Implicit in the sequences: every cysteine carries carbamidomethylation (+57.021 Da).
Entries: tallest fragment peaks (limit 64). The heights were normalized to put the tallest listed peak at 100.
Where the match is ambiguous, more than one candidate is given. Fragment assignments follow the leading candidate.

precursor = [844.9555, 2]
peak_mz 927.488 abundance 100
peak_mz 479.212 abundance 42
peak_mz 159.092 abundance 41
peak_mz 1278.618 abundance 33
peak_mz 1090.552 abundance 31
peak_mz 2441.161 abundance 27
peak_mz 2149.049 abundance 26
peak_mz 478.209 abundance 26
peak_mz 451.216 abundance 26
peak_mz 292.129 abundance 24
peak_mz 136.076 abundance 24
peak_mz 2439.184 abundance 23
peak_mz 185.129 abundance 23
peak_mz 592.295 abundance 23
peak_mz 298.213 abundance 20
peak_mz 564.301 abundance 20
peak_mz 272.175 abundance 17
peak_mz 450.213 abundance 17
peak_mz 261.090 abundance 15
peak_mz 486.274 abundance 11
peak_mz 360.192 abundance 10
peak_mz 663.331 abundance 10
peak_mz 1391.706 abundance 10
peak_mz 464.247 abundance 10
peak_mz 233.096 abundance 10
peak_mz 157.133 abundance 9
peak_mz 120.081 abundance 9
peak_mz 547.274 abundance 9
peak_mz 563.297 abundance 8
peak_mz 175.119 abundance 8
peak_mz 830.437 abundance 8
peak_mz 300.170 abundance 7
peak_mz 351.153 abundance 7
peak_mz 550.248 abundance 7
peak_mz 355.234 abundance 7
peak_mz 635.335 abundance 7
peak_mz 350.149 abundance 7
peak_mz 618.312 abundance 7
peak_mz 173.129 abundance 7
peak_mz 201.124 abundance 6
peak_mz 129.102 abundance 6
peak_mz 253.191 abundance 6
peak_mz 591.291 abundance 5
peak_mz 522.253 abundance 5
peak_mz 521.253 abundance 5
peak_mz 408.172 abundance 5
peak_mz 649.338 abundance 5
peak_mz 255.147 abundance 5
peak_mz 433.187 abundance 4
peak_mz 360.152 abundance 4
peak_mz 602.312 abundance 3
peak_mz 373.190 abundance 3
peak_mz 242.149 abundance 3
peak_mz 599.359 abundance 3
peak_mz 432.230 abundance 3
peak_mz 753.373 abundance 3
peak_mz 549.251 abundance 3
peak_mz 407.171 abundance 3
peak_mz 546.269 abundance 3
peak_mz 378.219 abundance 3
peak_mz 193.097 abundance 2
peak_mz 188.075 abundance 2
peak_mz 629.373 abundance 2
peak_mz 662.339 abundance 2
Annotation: 927.49 (y9), 1278.62 (y12), 1090.55 (y10), 136.08 (Y immonium), 185.13 (b2), 298.21 (b3), 1391.71 (y13), 464.25 (y9²⁺), 157.13 (a2), 175.12 (y1), 830.44 (y8), 360.15 (y3-NH3), 599.36 (b6)
Hits:
1) ALILGMYPPATIASDR [0.99]
PTMs: none | Chemical formula: C76H125N19O22S | Theoretical neutral mass: 1687.8967 Da | Mass error: -0.2 ppm | Matched intensity: 34% | Bonds covered: 7 of 15

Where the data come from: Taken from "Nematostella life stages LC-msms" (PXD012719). In terms of species, the sample is from Nematostella vectensis. Peptides were produced with trypsin as the protease. Measurements were performed with Q Exactive as the instrument. Fragment peaks have been charge-reduced to 1+ wherever their charge could be determined.